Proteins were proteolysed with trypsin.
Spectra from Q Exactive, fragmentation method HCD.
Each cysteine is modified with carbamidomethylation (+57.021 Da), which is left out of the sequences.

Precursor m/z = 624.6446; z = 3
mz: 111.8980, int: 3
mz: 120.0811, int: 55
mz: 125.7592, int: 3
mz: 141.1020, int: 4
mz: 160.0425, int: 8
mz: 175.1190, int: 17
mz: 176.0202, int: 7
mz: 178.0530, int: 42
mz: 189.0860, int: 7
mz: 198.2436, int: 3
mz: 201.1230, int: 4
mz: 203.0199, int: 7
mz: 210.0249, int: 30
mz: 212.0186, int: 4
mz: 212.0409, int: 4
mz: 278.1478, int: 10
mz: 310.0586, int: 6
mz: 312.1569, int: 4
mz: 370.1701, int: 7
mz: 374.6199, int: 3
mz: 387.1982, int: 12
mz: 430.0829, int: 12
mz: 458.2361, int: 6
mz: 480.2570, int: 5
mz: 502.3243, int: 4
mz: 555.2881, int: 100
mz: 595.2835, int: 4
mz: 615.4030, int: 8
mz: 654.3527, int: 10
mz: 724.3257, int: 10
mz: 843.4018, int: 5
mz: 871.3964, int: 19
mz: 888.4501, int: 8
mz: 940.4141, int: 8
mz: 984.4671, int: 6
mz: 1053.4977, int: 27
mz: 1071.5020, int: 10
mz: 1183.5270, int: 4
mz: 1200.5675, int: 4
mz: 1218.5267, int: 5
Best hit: SVGHVDEFLSFVPAPDR
P(correct): 99%
Mods: none | Chemical formula: C85H126N22O26 | Theoretical neutral mass: 1870.9214 Da | Share of listed intensity explained: 63% | Backbone bonds with an ion: 11 of 16 | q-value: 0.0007 | Protein: Protein-arginine deiminase type-4 (PADI4, Q9UM07) | Species: Homo sapiens | Measured neutral mass: 1870.912 Da | Termini: one end was not made by the enzyme | Residues whose order the peaks leave open: S1-V5, P15-D16
Ions assigned: {"y5": 555.2881, "imm F": 120.0811, "b10-H2O": 1053.4977, "b8": 871.3964, "y1": 175.1190, "y3": 387.1982, "y5(2+)": 278.1478, "y6": 654.3527, "b7": 724.3257, "b10": 1071.5020, "y8": 888.4501, "y3-NH3": 370.1701, "y4": 458.2361, "b5": 480.2570, "a8": 843.4018, "b11-H2O": 1200.5675, "internal LS": 201.1230, "b6": 595.2835}